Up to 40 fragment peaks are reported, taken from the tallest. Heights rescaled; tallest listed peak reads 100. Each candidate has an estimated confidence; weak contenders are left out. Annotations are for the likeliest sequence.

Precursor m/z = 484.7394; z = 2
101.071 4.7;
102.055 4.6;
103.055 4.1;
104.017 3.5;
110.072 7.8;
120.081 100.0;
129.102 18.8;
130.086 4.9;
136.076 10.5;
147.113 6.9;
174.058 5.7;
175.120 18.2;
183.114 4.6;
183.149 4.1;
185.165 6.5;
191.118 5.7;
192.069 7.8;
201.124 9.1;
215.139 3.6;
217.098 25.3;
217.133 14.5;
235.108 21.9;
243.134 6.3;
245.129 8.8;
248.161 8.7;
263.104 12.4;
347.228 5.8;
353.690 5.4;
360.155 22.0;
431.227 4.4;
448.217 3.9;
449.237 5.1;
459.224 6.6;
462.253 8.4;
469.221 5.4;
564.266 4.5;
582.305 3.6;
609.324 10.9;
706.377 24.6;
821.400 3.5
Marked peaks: imm F = 120.081; y1-H2O+ = 129.102; y1-NH3+ = 130.086; y1+ = 147.113; int(VT-H2O) = 183.114; int(VT) = 201.124; int(PF-CO) = 217.133; a2+ = 235.108; int(PF) = 245.129; y2+ = 248.161; b2+ = 263.104; y3+ = 347.228; y6++ = 353.690; b3+ = 360.155; int(PFDV) = 459.224; y4+ = 462.253; y5+ = 609.324; y6+ = 706.377; y7+ = 821.400
Peptide: FDPFDVTK, probability 99%
PTMs: none | Matched intensity: 67% | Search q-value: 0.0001 | Source protein: Vegetative catalase (katA, P26901) | Residues: 273-280 | Measured neutral mass: 967.464 Da | Residues the ladder does not order: none

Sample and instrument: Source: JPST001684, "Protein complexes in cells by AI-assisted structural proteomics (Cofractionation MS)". The analysed material came from Bacillus subtilis subsp. subtilis str. 168. Experimental condition: strain: 168. The digest was prepared with trypsin. Instrument for these spectra: Q Exactive.